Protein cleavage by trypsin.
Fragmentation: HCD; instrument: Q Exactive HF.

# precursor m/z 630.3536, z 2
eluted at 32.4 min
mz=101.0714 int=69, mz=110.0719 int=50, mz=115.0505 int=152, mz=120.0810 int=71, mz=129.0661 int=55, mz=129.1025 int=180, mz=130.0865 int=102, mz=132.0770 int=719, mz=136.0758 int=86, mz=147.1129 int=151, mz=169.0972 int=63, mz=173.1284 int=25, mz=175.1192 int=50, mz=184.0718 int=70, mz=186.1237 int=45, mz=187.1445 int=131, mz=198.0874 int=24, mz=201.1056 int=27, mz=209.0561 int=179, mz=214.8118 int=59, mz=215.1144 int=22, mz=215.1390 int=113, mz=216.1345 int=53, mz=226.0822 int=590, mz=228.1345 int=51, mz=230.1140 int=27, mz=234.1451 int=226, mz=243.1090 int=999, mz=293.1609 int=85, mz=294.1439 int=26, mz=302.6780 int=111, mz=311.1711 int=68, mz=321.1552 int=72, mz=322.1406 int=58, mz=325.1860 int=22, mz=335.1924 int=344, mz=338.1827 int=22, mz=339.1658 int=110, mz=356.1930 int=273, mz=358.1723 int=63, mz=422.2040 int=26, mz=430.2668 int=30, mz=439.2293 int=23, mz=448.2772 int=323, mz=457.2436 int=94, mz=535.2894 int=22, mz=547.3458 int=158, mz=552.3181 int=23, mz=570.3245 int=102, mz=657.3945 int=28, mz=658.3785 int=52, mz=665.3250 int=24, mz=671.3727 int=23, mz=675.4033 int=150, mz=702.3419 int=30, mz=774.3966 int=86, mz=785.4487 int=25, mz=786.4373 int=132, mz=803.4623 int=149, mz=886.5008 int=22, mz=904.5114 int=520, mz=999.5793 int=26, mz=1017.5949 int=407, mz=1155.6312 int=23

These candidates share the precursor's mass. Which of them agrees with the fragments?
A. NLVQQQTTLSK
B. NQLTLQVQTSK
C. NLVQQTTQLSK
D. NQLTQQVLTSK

Select D (NQLTQQVLTSK). b and y ions matched: 4 for A, 10 for B, 3 for C and 12 for D.

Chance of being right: 0.99
Assignments:
101.0714	Q immonium
129.1025	y1-H2O
130.0865	y1-NH3
147.1129	y1
187.1445	int LT-CO
215.1144	a2
215.1390	int LT
216.1345	y2-H2O
226.0822	b2-NH3
228.1345	int QV
230.1140	int TQ
234.1451	y2
243.1090	b2
335.1924	y3
338.1827	b3-H2O
339.1658	b3-NH3
356.1930	b3
358.1723	int TQQ
430.2668	y4-H2O
439.2293	b4-H2O
448.2772	y4
457.2436	b4
547.3458	y5
657.3945	y6-H2O
658.3785	y6-NH3
675.4033	y6
785.4487	y7-H2O
786.4373	y7-NH3
803.4623	y7
886.5008	y8-H2O
904.5114	y8
999.5793	y9-H2O
1017.5949	y9